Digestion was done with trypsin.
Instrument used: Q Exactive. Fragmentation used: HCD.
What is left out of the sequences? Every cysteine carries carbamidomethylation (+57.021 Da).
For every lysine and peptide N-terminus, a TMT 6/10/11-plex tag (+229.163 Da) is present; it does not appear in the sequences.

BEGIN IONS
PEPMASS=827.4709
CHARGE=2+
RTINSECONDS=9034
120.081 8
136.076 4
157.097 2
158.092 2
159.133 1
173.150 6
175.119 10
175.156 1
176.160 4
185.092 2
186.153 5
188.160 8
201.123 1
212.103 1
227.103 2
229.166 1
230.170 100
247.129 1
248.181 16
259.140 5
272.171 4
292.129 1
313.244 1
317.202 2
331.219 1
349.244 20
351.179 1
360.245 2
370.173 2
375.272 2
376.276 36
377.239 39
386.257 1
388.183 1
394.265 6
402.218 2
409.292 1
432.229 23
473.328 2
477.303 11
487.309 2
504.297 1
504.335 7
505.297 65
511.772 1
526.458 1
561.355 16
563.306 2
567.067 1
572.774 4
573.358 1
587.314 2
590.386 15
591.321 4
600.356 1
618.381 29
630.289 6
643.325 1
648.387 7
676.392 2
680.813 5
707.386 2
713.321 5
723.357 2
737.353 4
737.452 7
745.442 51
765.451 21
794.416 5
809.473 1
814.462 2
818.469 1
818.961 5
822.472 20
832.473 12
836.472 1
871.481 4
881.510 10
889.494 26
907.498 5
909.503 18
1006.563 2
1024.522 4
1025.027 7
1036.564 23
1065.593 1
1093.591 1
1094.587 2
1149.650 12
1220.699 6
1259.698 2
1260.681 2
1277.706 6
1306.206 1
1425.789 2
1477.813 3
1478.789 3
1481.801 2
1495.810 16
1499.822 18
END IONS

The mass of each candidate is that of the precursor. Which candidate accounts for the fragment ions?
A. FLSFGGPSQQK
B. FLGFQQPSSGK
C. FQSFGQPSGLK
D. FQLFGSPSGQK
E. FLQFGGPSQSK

FQLFGSPSGQK, option D.

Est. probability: 0.99
Peak labels: 376.28 = y1; 504.34 = y2; 561.36 = y3; 648.39 = y4; 745.44 = y5; 832.47 = y6; 889.49 = y7; 1036.56 = y8; 1149.65 = y9; 1277.71 = y10; 377.24 = b1; 505.30 = b2; 618.38 = b3; 765.45 = b4; 822.47 = b5; 909.50 = b6; 1006.56 = b7; 1093.59 = b8; 487.31 = y2-17; 814.46 = y6-18; 871.48 = y7-18; 1259.70 = y10-18; 349.24 = a1; 477.30 = a2; 590.39 = a3; 737.45 = a4; 881.51 = a6; 1065.59 = a8; 818.47 = prec-18^2; 818.96 = prec-17^2; 157.10 = internal SP-28; 185.09 = internal SP; 292.13 = internal FGS; 370.17 = internal PSGQ; 120.08 = immonium F; 230.17 = tag ion; 1094.59 = b8 M+1